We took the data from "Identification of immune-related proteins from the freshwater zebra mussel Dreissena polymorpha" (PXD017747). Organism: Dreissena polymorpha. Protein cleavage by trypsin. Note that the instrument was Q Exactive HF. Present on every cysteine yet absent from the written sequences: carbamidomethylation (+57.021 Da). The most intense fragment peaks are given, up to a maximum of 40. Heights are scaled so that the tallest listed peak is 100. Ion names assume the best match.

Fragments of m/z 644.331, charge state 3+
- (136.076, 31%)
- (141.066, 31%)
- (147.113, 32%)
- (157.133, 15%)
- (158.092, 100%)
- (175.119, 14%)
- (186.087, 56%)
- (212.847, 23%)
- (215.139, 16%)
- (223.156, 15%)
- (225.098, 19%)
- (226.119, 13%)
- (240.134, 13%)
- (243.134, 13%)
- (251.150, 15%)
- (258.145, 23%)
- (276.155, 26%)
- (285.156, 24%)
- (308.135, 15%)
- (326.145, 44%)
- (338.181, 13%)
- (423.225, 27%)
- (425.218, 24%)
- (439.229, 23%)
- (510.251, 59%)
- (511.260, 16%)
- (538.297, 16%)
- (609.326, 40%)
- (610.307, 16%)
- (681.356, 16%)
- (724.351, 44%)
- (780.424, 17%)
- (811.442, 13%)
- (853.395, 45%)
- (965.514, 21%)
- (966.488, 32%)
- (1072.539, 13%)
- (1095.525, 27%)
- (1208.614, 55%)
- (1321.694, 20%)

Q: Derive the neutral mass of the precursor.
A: Computed: 1929.971 Da. Method: (m/z − 1.00728) × 3.

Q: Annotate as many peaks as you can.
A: [(147.113, "y1"), (158.092, "a2"), (186.087, "b2"), (215.139, "internal-LE-CO"), (223.156, "internal-HI-CO"), (225.098, "internal-SH"), (243.134, "internal-LE"), (251.150, "internal-HI"), (258.145, "y2-H2O"), (276.155, "y2"), (285.156, "b3"), (308.135, "internal-TSH-H2O"), (326.145, "internal-TSH"), (338.181, "internal-SHI"), (423.225, "y3"), (425.218, "internal-VTSH"), (439.229, "internal-TSHI"), (510.251, "y4"), (609.326, "y5"), (724.351, "y6"), (853.395, "y7"), (965.514, "b9"), (966.488, "y8"), (1095.525, "y9"), (1208.614, "y10"), (1321.694, "y11")]

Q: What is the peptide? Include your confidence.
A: NAVTSHILEIEDVSFEK, 0.99